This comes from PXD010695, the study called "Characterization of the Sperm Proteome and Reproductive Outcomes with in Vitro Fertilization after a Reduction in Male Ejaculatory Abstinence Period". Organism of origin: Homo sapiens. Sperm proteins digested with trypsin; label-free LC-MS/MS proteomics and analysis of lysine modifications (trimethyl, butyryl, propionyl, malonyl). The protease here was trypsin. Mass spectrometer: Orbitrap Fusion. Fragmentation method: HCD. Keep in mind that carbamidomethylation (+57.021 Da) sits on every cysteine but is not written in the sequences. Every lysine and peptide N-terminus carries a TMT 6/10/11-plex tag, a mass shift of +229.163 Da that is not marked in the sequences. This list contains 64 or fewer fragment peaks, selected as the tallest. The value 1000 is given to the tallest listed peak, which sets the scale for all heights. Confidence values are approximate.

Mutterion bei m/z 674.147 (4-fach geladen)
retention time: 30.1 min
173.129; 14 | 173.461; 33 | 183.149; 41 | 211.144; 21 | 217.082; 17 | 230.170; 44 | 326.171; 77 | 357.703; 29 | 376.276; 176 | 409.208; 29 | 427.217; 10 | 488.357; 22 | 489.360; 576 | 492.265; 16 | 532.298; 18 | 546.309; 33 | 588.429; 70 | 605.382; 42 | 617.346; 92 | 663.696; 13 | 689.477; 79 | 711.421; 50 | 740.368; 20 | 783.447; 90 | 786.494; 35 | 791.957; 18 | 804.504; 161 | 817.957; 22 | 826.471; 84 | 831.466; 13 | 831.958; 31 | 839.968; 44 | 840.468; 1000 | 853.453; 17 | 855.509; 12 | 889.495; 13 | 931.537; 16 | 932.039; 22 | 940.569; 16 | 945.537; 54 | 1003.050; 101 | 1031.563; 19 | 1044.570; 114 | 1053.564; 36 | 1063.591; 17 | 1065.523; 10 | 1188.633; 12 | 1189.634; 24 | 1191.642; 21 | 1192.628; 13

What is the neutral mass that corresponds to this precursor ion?
2692.559 Da, found by subtracting 1.00728 from the m/z and multiplying the difference by 4.

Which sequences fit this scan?
STQAPLIIRPDSGNPLDTVLK, high, 99%

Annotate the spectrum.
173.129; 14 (unknown) | 173.461; 33 (unknown) | 183.149; 41 (internal PL-28) | 211.144; 21 (internal PL) | 217.082; 17 (internal DT) | 230.170; 44 (tag ion) | 326.171; 77 (internal PLD) | 357.703; 29 (unknown) | 376.276; 176 (y1) | 409.208; 29 (unknown) | 427.217; 10 (internal PLDT) | 488.357; 22 (unknown) | 489.360; 576 (y2) | 492.265; 16 (unknown) | 532.298; 18 (unknown) | 546.309; 33 (b3) | 588.429; 70 (y3) | 605.382; 42 (b9^2+) | 617.346; 92 (b4) | 663.696; 13 (unknown) | 689.477; 79 (y4) | 711.421; 50 (b11^2+) | 740.368; 20 (unknown) | 783.447; 90 (b13^2+) | 786.494; 35 (y5-18) | 791.957; 18 (unknown) | 804.504; 161 (y5) | 817.957; 22 (unknown) | 826.471; 84 (unknown) | 831.466; 13 (b14-18^2+) | 831.958; 31 (b14-17^2+) | 839.968; 44 (unknown) | 840.468; 1000 (b14^2+) | 853.453; 17 (unknown) | 855.509; 12 (unknown) | 889.495; 13 (unknown) | 931.537; 16 (unknown) | 932.039; 22 (unknown) | 940.569; 16 (b7) | 945.537; 54 (b16^2+) | 1003.050; 101 (b17^2+) | 1031.563; 19 (unknown) | 1044.570; 114 (b18-18^2+) | 1053.564; 36 (unknown) | 1063.591; 17 (unknown) | 1065.523; 10 (unknown) | 1188.633; 12 (unknown) | 1189.634; 24 (unknown) | 1191.642; 21 (unknown) | 1192.628; 13 (unknown)

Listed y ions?
y1, y2, y3, y4 and y5.

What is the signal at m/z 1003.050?
m/z: 1003.050 | Ion: b17^2+ | Description: the first 17 residues (STQAPLIIRPDSGNPLD), charge 2+

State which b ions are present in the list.
b3, b4, b7, b9, b11, b13, b14, b16 and b17.

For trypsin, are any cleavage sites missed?
It has none.